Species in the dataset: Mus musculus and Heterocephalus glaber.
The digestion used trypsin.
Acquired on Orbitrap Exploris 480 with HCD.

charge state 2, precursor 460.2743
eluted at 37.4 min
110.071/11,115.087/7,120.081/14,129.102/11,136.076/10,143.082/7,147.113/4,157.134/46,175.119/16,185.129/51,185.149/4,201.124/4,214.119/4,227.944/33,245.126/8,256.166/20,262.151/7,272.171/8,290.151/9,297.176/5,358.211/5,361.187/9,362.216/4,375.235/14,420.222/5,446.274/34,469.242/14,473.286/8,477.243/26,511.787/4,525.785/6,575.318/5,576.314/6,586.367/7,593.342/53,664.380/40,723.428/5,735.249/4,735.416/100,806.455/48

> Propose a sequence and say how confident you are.
LAAAFAISR (almost certain)

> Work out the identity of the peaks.
internal AA-28 = 115.087; imm. F = 120.081; internal AA = 143.082; a2 = 157.134; y1 = 175.119; b2 = 185.129; internal IS = 201.124; internal AAA = 214.119; y2-17 = 245.126; b3 = 256.166; y2 = 262.151; internal AAF = 290.151; y5^2 = 297.176; y3-17 = 358.211; internal AAAF = 361.187; y3 = 375.235; y4 = 446.274; y5-17 = 576.314; y5 = 593.342; y6 = 664.380; y7 = 735.416; y8 = 806.455

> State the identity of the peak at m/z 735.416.
The ion observed at m/z 735.416 is y7. It represents the last 7 residues (AAFAISR), charge 1+.

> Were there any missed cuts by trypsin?
No missed cleavages.